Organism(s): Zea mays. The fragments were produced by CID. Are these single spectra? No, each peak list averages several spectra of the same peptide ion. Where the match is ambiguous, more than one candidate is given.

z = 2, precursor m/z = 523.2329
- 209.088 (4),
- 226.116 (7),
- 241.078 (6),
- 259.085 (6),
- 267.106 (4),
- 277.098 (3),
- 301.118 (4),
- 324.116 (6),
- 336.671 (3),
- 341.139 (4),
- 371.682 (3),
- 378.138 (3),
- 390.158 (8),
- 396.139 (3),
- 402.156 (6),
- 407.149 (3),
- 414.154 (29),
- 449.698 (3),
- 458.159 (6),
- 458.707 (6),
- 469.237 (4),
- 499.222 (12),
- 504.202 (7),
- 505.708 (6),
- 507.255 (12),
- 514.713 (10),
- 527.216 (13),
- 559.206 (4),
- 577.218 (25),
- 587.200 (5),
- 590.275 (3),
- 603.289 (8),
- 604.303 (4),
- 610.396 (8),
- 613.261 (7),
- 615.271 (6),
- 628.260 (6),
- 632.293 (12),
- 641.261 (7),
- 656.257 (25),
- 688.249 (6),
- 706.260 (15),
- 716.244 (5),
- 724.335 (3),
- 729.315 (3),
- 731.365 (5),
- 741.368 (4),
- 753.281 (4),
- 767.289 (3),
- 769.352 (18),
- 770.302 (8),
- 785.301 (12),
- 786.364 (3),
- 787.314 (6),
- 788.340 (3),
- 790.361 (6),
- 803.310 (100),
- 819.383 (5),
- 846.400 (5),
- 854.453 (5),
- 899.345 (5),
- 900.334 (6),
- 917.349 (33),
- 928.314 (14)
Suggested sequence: KNPEYHEE [confident]
Modified residues: none
Molecular formula: C45H64N12O17
Calculated monoisotopic mass: 1044.4512 Da
Share of listed intensity explained: 65%
Order not fixed by the main ion series: none
Explained peaks: 226.116 [b2-NH3], 259.085 [y2-H2O], 267.106 [int(HE)], 277.098 [y2], 341.139 [int(NPE)], 390.158 [int(PEY)], 396.139 [y3-H2O], 402.156 [y6^2], 414.154 [y3], 449.698 [b7^2], 469.237 [b4], 504.202 [int(NPEY)], 514.713 [prec-NH3^2], 527.216 [int(PEYH)], 559.206 [y4-H2O], 577.218 [y4], 604.303 [a5], 615.271 [b5-NH3], 632.293 [b5], 656.257 [int(PEYHE)], 688.249 [y5-H2O], 706.260 [y5], 769.352 [b6], 785.301 [y6-H2O], 803.310 [y6], 899.345 [y7-H2O], 900.334 [y7-NH3], 917.349 [y7]